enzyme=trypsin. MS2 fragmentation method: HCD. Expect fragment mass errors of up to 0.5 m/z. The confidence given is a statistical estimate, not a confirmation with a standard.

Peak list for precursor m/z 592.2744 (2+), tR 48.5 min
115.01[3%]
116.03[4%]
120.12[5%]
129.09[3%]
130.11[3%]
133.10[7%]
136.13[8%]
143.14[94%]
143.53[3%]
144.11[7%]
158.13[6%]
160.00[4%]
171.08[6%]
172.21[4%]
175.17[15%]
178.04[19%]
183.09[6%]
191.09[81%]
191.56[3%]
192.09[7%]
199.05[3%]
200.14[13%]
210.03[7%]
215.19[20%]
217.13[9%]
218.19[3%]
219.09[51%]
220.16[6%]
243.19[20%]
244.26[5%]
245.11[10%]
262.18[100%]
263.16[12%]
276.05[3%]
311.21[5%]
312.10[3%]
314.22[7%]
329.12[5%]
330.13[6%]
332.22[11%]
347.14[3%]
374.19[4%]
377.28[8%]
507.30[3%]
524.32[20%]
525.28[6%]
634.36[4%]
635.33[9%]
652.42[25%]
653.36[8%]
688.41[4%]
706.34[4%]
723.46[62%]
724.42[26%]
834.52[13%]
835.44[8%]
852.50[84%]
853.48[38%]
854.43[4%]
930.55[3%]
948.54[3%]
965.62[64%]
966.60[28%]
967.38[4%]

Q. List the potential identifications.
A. SMLEAQFDSR
Confidence: 0.99

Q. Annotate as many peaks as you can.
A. 175.17 y1 +R, 262.18 y2 +S, 377.28 y3 +D, 524.32 y4 +F, 652.42 y5 +Q, 723.46 y6 +A, 852.50 y7 +E, 965.62 y8 +L, 219.09 b2 +SM, 332.22 b3 +L, 158.13 y1-17, 245.11 y2-17, 507.30 y4-17, 634.36 y5-18, 635.33 y5-17, 706.34 y6-17, 834.52 y7-18, 948.54 y8-17, 314.22 b3-18, 191.09 a2, 120.12 imm. F, 525.28 y4 iso1, 653.36 y5 iso1, 724.42 y6 iso1, 853.48 y7 iso1, 966.60 y8 iso1

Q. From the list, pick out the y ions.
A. y1, y2, y3, y4, y5, y6, y7 and y8.